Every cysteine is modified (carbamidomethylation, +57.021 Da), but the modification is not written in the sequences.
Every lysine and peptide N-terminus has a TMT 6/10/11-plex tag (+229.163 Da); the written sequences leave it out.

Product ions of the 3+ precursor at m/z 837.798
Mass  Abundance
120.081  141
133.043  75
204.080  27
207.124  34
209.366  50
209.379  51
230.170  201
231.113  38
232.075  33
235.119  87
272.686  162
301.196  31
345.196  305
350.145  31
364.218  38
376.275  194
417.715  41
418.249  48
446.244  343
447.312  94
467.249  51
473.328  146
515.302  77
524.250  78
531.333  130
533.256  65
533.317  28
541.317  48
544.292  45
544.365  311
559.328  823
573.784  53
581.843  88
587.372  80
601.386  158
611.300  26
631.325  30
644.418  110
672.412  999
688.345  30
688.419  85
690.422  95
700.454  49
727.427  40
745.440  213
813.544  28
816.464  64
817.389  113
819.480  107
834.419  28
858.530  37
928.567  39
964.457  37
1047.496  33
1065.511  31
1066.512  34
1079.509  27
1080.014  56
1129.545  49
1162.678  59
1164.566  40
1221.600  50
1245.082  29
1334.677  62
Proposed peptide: M[+15.9949]SLQEVATLMPHDLINPK, high
Calculated mass: 2510.3642 Da
Explained intensity: 16%
Observed mass: 2510.372 Da
Assigned peaks:
230.170 → cleaved tag
376.275 → y1
473.328 → y2
533.317 → y7(2+)
581.843 → y8(2+)
587.372 → y3
700.454 → y4
813.544 → y5
816.464 → parent-CH4SO(3+)
817.389 → b5-NH3
834.419 → b5
928.567 → y6
1162.678 → y8

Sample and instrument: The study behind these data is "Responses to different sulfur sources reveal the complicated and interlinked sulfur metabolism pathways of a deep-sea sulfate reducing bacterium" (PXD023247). The sample material stems from Oceanidesulfovibrio marinus. Sample conditions: run type: fraction series; strain: CS1; material: cells. The protein sample was treated with trypsin for digestion. Note that the data were acquired on Q Exactive Plus with HCD fragmentation.